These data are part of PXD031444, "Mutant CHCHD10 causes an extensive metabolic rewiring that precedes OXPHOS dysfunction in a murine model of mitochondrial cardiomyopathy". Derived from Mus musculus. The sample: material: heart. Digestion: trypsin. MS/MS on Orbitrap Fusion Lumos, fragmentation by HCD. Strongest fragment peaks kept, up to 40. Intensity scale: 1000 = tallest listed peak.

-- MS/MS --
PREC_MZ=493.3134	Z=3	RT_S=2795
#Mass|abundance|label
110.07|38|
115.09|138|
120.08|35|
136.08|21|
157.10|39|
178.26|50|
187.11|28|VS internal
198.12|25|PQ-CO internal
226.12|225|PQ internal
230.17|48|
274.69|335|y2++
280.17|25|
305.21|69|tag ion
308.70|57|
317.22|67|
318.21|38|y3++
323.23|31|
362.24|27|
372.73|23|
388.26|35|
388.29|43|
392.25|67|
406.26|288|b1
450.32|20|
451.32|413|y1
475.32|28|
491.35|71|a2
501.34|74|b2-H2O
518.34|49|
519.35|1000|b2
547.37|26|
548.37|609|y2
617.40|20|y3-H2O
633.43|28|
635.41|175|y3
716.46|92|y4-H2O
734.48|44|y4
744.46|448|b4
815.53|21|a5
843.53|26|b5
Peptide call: (tmtpro)-TLPQVSPK(tmtpro) (0.99)
Elemental formula: C55[13C]14H118N12[15N]4O18; Calculated monoisotopic mass: 1476.9161 Da; Share of listed intensity explained: 82%; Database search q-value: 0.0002; Species: Mus musculus; Measured neutral mass: 1476.918 Da; Residues whose order the peaks leave open: P3-Q4